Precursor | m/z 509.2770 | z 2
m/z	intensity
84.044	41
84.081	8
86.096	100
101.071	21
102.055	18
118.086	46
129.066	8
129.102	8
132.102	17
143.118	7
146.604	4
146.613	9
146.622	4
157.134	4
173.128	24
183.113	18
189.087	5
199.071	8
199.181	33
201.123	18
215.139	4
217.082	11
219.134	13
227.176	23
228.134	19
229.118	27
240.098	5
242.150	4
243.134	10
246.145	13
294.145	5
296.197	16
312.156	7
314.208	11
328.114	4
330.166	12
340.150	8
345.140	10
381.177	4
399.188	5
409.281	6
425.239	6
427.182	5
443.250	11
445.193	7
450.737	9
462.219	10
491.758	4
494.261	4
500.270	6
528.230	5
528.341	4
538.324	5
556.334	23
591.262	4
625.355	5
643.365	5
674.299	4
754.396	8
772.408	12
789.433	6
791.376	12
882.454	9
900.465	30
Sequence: ILSLESEQV [0.99]
PTMs: none | Source protein: Nucleoporin Nup37 (NUP37, Q8NFH4) | Protein positions: 201-209 | Order not shown by the fragments: none
Peak labels:
m/z 118.086: y1
m/z 246.145: y2
m/z 462.219: y4
m/z 591.262: y5
m/z 791.376: y7
m/z 227.176: b2
m/z 314.208: b3
m/z 556.334: b5
m/z 643.365: b6
m/z 772.408: b7
m/z 900.465: b8
m/z 228.134: y2-H2O
m/z 229.118: y2-NH3
m/z 445.193: y4-NH3
m/z 296.197: b3-H2O
m/z 409.281: b4-H2O
m/z 538.324: b5-H2O
m/z 625.355: b6-H2O
m/z 754.396: b7-H2O
m/z 882.454: b8-H2O
m/z 199.181: a2
m/z 528.341: a5
m/z 500.270: parent-H2O²⁺
m/z 173.128: internal LS-CO
m/z 183.113: internal LS-H2O
m/z 189.087: internal ES-CO
m/z 199.071: internal ES-H2O
m/z 201.123: internal LS
m/z 215.139: internal LE-CO
m/z 217.082: internal ES
m/z 243.134: internal LE
m/z 312.156: internal SLE-H2O
m/z 330.166: internal SLE
m/z 345.140: internal SEQ
m/z 443.250: internal LSLE
m/z 84.044: E-H2O immonium
m/z 86.096: L/I immonium
m/z 101.071: Q immonium
m/z 102.055: E immonium

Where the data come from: Organism(s): Homo sapiens. Experimental condition: run type: fraction series; strain: SK-N-MC expressing HLA-A*02:01; material: cells; health: Ewing sarcoma; treatment: interferon gamma; dose: 100 IU/mL; time: 24 h; extract: HLA class I peptides (bb7.2 immunoprecipitation); fraction: 9. Protease treatment was omitted before the peptides were measured. These are HCD spectra acquired on Orbitrap Fusion.